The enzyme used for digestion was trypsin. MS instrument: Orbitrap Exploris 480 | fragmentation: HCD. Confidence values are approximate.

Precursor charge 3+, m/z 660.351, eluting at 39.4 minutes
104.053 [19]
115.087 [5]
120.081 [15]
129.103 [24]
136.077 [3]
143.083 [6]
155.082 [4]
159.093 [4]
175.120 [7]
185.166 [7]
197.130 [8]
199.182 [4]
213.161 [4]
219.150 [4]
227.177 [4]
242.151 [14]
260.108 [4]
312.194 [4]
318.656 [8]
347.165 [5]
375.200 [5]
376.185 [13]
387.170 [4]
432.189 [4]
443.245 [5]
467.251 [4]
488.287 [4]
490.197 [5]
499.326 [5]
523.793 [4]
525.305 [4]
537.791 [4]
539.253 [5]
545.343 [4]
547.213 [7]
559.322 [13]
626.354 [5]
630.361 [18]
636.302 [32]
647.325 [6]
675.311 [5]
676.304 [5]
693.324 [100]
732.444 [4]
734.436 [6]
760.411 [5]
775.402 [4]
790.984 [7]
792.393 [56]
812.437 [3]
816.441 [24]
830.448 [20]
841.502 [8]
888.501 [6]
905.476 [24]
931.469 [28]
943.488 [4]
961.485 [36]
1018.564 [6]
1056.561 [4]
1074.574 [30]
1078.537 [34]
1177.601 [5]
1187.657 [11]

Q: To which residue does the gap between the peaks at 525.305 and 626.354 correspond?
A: Measured gap 101.049 versus residue mass 101.048: a match to threonine (T).

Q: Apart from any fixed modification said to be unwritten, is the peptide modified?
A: No, there is none to report.

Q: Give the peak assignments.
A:
376.185,y3 +NDK
539.253,y4 +Y
636.302,y5 +P
318.656,y5++
693.324,y6 +G
347.165,y6++
792.393,y7 +V
905.476,y8 +L
1018.564,y9 +L
525.305,b5
626.354,b6 +T
830.448,b8 +FG
961.485,b9 +M
1074.574,b10 +L
537.791,b10++
1187.657,b11 +L
129.103,y1-H2O
675.311,y6-H2O
676.304,y6-NH3
812.437,b8-H2O
1056.561,b10-H2O
155.082,int. GP
185.166,int. LV-CO
199.182,int. LL-CO
213.161,int. LV
227.177,int. LL
312.194,int. PLT
432.189,int. GPYN
490.197,int. PYND
647.325,int. PLTFGM
104.053,M immonium
120.081,F immonium
136.077,Y immonium

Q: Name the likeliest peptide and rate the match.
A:
#1 ADKPLTFGMLLVGPYNDK 0.99

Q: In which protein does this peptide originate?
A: BMP family ABC transporter substrate-binding protein (C3Y92_18815, A0A4P6HPF8, Solidesulfovibrio carbinolicus), residues 24 to 41.

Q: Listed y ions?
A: y3, y4, y5, y6, y7, y8 and y9.

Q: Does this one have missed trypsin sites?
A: It has none.

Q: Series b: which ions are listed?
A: b5, b6, b8, b9, b10 and b11.